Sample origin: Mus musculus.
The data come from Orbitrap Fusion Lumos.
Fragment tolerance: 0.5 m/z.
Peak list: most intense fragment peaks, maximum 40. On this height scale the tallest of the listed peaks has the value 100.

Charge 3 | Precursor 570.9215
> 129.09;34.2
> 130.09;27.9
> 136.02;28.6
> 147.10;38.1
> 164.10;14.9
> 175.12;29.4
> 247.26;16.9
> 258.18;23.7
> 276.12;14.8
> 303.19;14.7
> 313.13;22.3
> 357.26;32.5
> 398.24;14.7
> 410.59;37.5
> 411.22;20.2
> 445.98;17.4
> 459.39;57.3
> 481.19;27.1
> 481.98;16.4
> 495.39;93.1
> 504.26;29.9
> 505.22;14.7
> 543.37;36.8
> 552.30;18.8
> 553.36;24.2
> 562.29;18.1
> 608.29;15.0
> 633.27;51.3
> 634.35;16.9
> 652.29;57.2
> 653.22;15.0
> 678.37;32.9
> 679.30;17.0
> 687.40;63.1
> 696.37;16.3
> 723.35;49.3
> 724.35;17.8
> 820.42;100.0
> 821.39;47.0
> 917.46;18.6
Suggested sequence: not identified
Neutral mass: 1709.743 Da